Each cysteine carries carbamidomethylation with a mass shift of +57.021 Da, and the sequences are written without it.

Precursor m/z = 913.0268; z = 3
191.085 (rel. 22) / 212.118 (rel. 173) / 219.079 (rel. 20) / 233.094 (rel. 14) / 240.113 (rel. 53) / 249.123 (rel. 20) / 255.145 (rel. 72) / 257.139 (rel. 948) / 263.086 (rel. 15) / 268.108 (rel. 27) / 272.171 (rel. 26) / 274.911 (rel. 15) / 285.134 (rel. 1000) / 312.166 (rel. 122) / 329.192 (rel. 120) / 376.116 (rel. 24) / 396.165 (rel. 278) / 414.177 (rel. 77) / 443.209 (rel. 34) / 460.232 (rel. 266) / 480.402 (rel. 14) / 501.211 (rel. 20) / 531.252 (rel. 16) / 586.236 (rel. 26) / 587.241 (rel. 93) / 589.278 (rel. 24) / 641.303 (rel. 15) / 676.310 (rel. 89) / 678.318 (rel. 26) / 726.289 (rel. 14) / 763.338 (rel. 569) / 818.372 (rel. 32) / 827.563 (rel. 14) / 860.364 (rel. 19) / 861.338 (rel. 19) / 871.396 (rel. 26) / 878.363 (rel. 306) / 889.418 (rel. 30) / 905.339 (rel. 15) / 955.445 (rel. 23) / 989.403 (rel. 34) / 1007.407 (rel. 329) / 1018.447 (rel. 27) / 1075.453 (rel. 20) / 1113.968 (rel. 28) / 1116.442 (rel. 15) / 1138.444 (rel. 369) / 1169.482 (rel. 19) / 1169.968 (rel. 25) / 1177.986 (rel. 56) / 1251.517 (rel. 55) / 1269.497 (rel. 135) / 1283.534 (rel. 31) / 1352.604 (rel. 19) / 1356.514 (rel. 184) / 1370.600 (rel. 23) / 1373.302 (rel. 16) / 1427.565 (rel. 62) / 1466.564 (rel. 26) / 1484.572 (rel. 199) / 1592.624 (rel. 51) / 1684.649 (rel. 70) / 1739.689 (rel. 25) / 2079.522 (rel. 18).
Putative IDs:
  HFESTGRAS(ph)AEGASMMEDSSEMGPR [0.70]
  HFEST(ph)GRASAEGASMMEDSSEMGPR [0.15]
  HFES(ph)TGRASAEGASMMEDSSEMGPR [0.10]
Positional isomers that this scan does not fully resolve.
Measured neutral mass: 2736.059 Da
Peak labels for the first candidate:
- 191.085: internal SM-CO
- 219.079: internal SM
- 255.145: y2-NH3+
- 257.139: a2+
- 263.086: internal MM
- 272.171: y2+
- 285.134: b2+
- 312.166: y3-NH3+
- 329.192: y3+
- 376.116: internal MED
- 396.165: b3-H2O+
- 414.177: b3+
- 443.209: y4-NH3+
- 460.232: y4+
- 501.211: b4+
- 589.278: y5+
- 676.310: y6+
- 726.289: b14-NH3++
- 763.338: y7+
- 860.364: y8-H2O+
- 861.338: y8-NH3+
- 878.363: y8+
- 955.445: b9-H3PO4+
- 989.403: y9-H2O+
- 1007.407: y9+
- 1138.444: y10+
- 1177.986: y23-H3PO4++
- 1269.497: y11+
- 1356.514: y12+
- 1370.600: b14-H3PO4+
- 1427.565: y13+
- 1466.564: y14-H2O+
- 1484.572: y14+
- 1684.649: y16+

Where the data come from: The biological source of the sample is Xenopus tropicalis. Recorded for this sample: material: embryos; time: stage 24; genotype: control morpholino injected; treatment: control morpholino. MS/MS acquired on Q Exactive.